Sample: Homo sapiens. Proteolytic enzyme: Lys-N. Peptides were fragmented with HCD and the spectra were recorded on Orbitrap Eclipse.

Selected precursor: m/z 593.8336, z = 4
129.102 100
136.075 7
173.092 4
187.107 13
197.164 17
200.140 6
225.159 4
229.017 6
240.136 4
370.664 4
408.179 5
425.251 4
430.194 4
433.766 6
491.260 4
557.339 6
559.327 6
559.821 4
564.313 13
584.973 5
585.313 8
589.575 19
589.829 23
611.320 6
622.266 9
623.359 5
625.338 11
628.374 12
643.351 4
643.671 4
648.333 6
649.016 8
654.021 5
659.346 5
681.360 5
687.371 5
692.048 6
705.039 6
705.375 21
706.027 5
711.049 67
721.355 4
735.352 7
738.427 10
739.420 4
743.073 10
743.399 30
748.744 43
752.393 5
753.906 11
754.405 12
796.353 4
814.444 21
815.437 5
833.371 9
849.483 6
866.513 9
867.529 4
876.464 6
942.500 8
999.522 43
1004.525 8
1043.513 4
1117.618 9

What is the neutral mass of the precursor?
The calculation (m/z − 1.00728) × 4 returns 2371.305 Da.

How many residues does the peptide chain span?
Peptide length = 24 residues.

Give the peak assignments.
[(173.092, "int AT"), (187.107, "y2"), (225.159, "b2-NH3"), (240.136, "int AAP"), (425.251, "b9-NH3++"), (433.766, "b9++"), (491.260, "y10-H2O++"), (557.339, "y5"), (559.327, "b12++"), (564.313, "y11++"), (589.575, "precursor-NH3++++"), (589.829, "precursor-NH3++++ isotope"), (623.359, "b13++"), (628.374, "y6"), (648.333, "y13-NH3++"), (687.371, "y21+++"), (705.375, "y14++"), (711.049, "y22+++"), (743.399, "y7"), (748.744, "y23+++"), (753.906, "y15++"), (754.405, "y15++ isotope"), (814.444, "y8"), (849.483, "b9-NH3"), (866.513, "b9"), (942.500, "y9"), (999.522, "y10")]

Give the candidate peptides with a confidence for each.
{"KIATPRGAAPPGQKGQAN[+0.9840]ATRIPA": 0.99}

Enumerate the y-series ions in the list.
y2, y5, y6, y7, y8, y9, y10, y11, y14, y15, y21, y22 and y23.

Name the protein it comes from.
Microtubule-associated protein tau (MAPT, P10636), residues 467 to 490.

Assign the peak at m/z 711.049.
At m/z 711.049 the ion is y22+++, which denotes the last 22 residues (ATPRGAAPPGQKGQANATRIPA), charge 3+.